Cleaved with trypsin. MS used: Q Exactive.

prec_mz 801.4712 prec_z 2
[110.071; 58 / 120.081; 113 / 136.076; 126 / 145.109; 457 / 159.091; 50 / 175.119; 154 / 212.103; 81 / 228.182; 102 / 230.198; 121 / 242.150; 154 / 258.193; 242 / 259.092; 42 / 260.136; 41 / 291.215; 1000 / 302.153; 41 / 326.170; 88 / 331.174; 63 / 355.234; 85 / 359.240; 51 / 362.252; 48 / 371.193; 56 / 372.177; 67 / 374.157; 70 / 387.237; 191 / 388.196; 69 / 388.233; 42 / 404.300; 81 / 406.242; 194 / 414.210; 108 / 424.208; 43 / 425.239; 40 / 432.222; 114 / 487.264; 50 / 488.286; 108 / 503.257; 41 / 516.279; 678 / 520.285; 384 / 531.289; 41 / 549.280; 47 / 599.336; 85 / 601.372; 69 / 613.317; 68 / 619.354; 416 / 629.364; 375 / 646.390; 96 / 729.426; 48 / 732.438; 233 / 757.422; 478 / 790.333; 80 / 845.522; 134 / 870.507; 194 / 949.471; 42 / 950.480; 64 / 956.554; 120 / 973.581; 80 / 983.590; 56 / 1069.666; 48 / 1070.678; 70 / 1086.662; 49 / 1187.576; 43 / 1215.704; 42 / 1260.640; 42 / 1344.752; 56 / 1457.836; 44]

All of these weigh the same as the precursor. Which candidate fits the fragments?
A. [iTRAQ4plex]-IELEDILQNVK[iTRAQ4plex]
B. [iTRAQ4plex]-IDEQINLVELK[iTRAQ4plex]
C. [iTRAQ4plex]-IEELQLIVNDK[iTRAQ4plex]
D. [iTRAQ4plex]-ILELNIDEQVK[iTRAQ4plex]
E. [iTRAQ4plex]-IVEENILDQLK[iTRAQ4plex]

Answer C: [iTRAQ4plex]-IEELQLIVNDK[iTRAQ4plex]. Matched b and y ions stand at 7 for A, 4 for B, 17 for C, 3 for D and 4 for E.

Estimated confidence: 99%
Peak labels: tag ion = 145.109; a1 = 230.198; internal LQ = 242.150; b1 = 258.193; internal EE = 259.092; y1 = 291.215; internal LQL = 355.234; a2 = 359.240; internal ELQ = 371.193; internal EEL = 372.177; b2 = 387.237; y2-H2O = 388.233; y2 = 406.242; a3 = 488.286; y3-NH3 = 503.257; b3 = 516.279; y3 = 520.285; a4 = 601.372; y4 = 619.354; b4 = 629.364; a5 = 729.426; y5 = 732.438; b5 = 757.422; y6 = 845.522; b6 = 870.507; y7-NH3 = 956.554; y7 = 973.581; b7 = 983.590; y8 = 1086.662; y9 = 1215.704; y10 = 1344.752